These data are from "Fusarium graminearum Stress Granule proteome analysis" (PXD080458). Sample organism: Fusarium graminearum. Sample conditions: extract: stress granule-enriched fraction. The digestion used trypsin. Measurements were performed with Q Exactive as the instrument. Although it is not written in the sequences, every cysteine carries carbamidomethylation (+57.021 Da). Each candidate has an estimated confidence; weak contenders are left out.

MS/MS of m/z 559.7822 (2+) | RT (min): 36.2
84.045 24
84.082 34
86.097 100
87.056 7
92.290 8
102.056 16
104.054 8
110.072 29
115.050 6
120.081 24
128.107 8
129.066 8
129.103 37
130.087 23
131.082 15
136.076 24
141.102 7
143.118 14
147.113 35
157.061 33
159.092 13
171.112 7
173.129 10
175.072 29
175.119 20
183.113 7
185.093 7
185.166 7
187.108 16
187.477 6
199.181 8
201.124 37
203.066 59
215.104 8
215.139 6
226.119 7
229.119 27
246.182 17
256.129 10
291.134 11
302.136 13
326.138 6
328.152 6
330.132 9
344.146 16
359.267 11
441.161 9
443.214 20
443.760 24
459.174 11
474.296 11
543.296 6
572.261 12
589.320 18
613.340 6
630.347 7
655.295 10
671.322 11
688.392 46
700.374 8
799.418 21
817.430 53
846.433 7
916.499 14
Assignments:
147.113	y1 +K
246.182	y2 +V
359.267	y3 +L
474.296	y4 +D
589.320	y5 +D
688.392	y6 +V
817.430	y7 +E
916.499	y8 +V
203.066	b2 +SD
302.136	b3 +V
129.103	y1-H2O
130.087	y1-NH3
799.418	y7-H2O
175.072	a2
187.108	DV-CO internal
201.124	VE-CO internal
215.104	DV internal
229.119	VE internal
326.138	DVE-H2O internal
330.132	VDD internal
344.146	DVE internal
443.214	DVEV internal
459.174	EVDD internal
84.045	imm. E-H2O
84.082	imm. K-NH3
86.097	imm. L/I
102.056	imm. E
Putative peptide: SDVEVDDLVK [99%]
Modified residues: none | Molecular formula: C47H79N11O20 | Matched intensity: 63% | Protein match: YEATS domain-containing protein (FUG_LOCUS133133, A0A4E9D6L7)